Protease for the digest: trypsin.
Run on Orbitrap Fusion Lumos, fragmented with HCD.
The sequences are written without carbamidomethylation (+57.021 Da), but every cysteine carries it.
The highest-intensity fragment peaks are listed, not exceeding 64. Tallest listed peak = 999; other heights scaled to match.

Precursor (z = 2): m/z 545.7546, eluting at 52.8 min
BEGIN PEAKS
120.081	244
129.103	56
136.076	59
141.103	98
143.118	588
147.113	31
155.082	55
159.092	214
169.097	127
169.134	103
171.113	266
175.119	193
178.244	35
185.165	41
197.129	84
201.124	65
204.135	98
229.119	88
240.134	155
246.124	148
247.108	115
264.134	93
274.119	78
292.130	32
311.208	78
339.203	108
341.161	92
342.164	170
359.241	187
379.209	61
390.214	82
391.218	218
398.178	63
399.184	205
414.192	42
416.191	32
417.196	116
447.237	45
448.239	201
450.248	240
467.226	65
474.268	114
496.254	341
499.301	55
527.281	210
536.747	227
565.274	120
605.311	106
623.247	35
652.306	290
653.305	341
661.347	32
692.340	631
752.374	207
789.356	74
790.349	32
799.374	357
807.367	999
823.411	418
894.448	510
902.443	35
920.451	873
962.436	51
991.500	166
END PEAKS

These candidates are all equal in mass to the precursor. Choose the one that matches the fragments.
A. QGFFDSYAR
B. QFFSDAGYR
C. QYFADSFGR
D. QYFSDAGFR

QYFSDAGFR, labeled D.

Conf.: very strong, 99%
Ion assignments:
* 175.119 = y1
* 379.209 = y3
* 450.248 = y4
* 565.274 = y5
* 652.306 = y6
* 799.374 = y7
* 962.436 = y8
* 292.130 = b2
* 274.119 = b2-H2O
* 623.247 = b5-H2O
* 264.134 = a2
* 536.747 = precursor-H2O^2+
* 120.081 = immonium F
* 136.076 = immonium Y
Looks chimeric with: VPAAVWYER (2+, m/z 545.79): b2 197.129, b4 339.203, y3 467.226, y4 653.305, y5 752.374, y6 823.411, y7 894.448, y8 991.500